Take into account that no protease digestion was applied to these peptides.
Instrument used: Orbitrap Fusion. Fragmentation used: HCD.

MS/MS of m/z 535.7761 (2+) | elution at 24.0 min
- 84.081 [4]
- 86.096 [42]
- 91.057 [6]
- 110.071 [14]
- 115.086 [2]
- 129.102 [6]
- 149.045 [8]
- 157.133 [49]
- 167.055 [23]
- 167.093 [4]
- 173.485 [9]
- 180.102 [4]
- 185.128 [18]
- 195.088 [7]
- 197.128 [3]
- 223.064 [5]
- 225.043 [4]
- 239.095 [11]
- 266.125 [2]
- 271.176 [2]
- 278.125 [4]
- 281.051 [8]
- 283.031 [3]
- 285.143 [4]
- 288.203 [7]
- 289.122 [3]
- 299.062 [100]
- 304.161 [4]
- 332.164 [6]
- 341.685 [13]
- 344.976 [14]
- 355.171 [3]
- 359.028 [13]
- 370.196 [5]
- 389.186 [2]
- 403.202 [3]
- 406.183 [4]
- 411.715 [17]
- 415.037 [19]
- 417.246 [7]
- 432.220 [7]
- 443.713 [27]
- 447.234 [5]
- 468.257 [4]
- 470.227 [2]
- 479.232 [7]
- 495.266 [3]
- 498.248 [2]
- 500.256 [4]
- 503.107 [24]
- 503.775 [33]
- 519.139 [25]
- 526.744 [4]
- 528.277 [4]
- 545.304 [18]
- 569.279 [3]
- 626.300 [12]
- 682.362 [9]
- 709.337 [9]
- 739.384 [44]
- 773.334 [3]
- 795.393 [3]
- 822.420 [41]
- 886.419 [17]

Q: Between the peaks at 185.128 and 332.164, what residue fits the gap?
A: Measured gap 147.036 versus residue mass 147.035: a match to methionine (M) with oxidation.

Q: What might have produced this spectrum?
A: AIM[+15.9949]GHQERL, probability 0.99

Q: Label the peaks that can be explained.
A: {"86.096": "imm L/I", "110.071": "imm H", "157.133": "a2", "185.128": "b2", "271.176": "y2-NH3", "288.203": "y2", "332.164": "b3", "341.685": "y5++", "370.196": "y6++", "389.186": "b4", "411.715": "y7-CH4SO++", "417.246": "y3", "443.713": "y7++", "468.257": "y8-CH4SO++", "470.227": "b8++", "500.256": "y8++", "503.775": "precursor-CH4SO++", "528.277": "y4-NH3", "545.304": "y4", "682.362": "y5", "739.384": "y6", "822.420": "y7-CH4SO", "886.419": "y7"}